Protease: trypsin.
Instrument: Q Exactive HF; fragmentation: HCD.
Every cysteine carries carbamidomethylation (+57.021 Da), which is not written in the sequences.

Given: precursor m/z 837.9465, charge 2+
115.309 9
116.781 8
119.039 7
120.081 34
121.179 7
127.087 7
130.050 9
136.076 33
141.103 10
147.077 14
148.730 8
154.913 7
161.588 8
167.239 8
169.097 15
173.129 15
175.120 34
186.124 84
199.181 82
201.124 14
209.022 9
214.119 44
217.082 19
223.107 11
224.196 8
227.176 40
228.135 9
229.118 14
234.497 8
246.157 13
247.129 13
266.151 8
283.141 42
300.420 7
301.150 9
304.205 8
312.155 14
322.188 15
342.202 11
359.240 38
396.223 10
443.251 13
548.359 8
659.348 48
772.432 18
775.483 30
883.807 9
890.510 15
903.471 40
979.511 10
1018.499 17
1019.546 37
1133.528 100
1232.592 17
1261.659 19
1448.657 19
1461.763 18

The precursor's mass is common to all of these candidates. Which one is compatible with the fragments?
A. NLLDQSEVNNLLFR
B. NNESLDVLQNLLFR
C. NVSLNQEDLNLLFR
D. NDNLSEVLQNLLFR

C, namely NVSLNQEDLNLLFR. Matched b and y ion counts: 4 for A, 3 for B, 10 for C and 3 for D.

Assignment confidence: 0.99
Marked peaks:
ion	m/z
imm. F	120.081
y1+	175.120
a2+	186.124
b2+	214.119
b3-H2O+	283.141
b3+	301.150
y2+	322.188
b4-H2O+	396.223
y4+	548.359
y6+	775.483
y7+	890.510
y8+	1019.546
y10+	1261.659
y12+	1461.763